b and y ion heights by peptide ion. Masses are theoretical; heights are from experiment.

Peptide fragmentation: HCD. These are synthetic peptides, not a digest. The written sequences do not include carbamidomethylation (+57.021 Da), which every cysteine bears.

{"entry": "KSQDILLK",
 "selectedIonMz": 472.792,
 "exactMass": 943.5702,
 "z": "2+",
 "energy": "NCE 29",
 "mass": [147.113,216.134,260.197,344.193,373.281,459.220,486.365,572.304,601.392,685.388,729.451,798.472,816.483],
 "relInt": [65,3,72,3,13,17,17,24,9,41,20,26,100],
 "annotation": ["y1","b2","y2","b3","y3","b4","y4","b5","y5","b6","y6","b7","y7"]}

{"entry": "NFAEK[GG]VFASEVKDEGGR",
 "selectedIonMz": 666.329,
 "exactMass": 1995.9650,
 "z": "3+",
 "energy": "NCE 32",
 "mass": [175.119,262.119,289.162,331.167,333.156,380.701,418.204,445.222,462.198,488.738,524.257,533.231,597.791,647.325,661.326,760.395,768.394,803.405,832.916,868.434,889.437,941.968,976.469,1047.506,1194.575,1293.643],
 "relInt": [5,52,20,10,31,15,41,3,4,23,30,55,66,69,58,47,52,4,39,100,21,4,61,57,82,35],
 "annotation": ["y1","b2","y3","y6^2+","b3","y7^2+","y4","y8^2+","b4","y9^2+","y10^2+","y5","y11^2+","y12^2+","y6","y7","y13^2+","b6","y14^2+","y15^2+","y8","y16^2+","y9","y10","y11","y12"]}

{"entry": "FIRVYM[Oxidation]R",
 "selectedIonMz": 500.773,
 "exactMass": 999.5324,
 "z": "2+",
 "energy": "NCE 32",
 "mass": [175.119,261.160,340.200,370.697,417.261,427.239,485.218,516.329,584.286,679.393,826.428],
 "relInt": [100,32,3,4,44,5,13,15,32,50,26],
 "annotation": ["y1","b2","b5^2+","y5^2+","b3","y6^2+","y3","b4","y4","b5","b6"]}

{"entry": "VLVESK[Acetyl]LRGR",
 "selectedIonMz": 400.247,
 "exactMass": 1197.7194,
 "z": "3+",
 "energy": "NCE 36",
 "mass": [175.119,213.160,232.140,336.219,379.735,388.242,444.257,484.300,493.791,501.326,550.333,758.463,887.506],
 "relInt": [10,23,15,4,52,1,43,28,100,3,39,7,5],
 "annotation": ["y1","b2","y2","y5^2+","y6^2+","y3","y7^2+","b8^2+","y8^2+","y4","y9^2+","y6","y7"]}

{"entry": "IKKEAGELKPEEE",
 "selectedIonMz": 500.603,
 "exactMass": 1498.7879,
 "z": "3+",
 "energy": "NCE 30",
 "mass": [148.060,242.186,378.716,435.258,499.306,503.198,612.353,629.812,631.293,676.875,693.859,744.377,756.425,869.509],
 "relInt": [100,20,22,16,17,42,37,50,32,59,94,27,33,18],
 "annotation": ["y1","b2","b7^2+","b8^2+","b9^2+","y4","b11^2+","y11^2+","y5","b12^2+","y12^2+","y6","b7","b8"]}

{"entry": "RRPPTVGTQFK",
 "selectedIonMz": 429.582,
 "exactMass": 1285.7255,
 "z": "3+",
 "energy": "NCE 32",
 "mass": [147.113,157.108,254.161,294.181,304.685,313.210,354.219,382.730,422.240,433.254,487.769,497.283,523.287,570.817,580.309,679.377,780.425,993.559],
 "relInt": [30,1,5,14,2,5,2,8,1,43,1,100,2,13,16,4,2,2],
 "annotation": ["y1","b2^2+","b4^2+","y2","b5^2+","b2","b6^2+","b7^2+","y3","b8^2+","y9^2+","b9^2+","y4","b10^2+","y5","y6","y7","b9"]}

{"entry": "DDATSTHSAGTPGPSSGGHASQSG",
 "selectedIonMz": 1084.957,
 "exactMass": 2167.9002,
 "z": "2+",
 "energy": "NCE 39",
 "mass": [231.061,302.098,403.146,490.178,586.258,642.284,700.301,728.285,787.333,815.317,886.354,943.375,971.418,1028.439,1044.423,1125.492],
 "relInt": [43,43,33,13,38,9,74,41,35,59,31,24,27,19,32,100],
 "annotation": ["b2","b3","b4","b5","y6","y15^2+","y8","b7","y9","b8","b9","b10","y11","y12","b11","y13"]}